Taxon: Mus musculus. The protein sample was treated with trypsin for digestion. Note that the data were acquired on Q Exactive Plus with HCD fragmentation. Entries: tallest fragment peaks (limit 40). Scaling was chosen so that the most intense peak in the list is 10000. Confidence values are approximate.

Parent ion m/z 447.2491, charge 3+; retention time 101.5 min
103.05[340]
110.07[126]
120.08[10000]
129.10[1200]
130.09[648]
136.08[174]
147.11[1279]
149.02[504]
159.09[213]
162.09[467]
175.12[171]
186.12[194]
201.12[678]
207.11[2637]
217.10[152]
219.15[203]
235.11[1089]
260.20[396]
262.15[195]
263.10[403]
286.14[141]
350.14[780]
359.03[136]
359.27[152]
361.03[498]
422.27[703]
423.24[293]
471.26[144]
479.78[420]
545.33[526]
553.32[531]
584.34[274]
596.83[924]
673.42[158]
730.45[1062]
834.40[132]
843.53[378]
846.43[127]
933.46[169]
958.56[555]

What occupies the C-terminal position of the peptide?
Residue: lysine (K).

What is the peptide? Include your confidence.
1) FSFDLGKGEVIK	secure, 99%

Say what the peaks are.
120.08 (imm F) | 207.11 (a2) | 147.11 (y1) | 129.10 (y1-H2O) | 235.11 (b2) | 730.45 (y7) | 596.83 (y11++) | 350.14 (int(SFD)) | 422.27 (y8++) | 130.09 (y1-NH3) | 958.56 (y9) | 553.32 (y10++) | 545.33 (y5) | 479.78 (y9++) | 263.10 (int(FD)) | 260.20 (y2) | 843.53 (y8) | 186.12 (int(GK)) | 673.42 (y6) | 359.27 (y3) | 217.10 (b2-H2O) | 286.14 (int(DLG))

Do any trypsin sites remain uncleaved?
Missed after K7; count 1.

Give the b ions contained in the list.
b2.

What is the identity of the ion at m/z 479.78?
Assignment for m/z 479.78: y9++, i.e. the last 9 residues (DLGKGEVIK), charge 2+.

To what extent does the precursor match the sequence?
Calculation gives m/z 447.2467, hence an error of +5.3 ppm.